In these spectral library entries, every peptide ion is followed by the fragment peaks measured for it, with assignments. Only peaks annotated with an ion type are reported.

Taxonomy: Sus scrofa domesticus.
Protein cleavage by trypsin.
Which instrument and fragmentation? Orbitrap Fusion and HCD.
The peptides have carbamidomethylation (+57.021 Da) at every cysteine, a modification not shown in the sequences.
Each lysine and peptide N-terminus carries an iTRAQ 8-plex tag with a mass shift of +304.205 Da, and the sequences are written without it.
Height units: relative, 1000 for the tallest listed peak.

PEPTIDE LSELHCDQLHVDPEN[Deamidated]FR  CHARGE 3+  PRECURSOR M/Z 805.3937
(110.07,616) imm H
(133.04,72) imm C(cam)
(175.12,180) y1
(251.15,85) internal-LH
(305.16,64) y2-NH3
(322.19,1000) y2
(342.13,81) internal-DPE
(404.12,58) internal-CDQ
(418.29,200) b1
(437.21,71) y3
(442.76,59) b5++
(505.33,67) b2
(580.29,216) b7++
(634.37,232) b3
(644.32,188) b8++
(663.31,928) y5
(747.46,198) b4
(778.33,89) y6
(877.40,85) y7
(884.51,89) b5
(1014.47,100) y8
(1159.57,60) b7
How sure: confident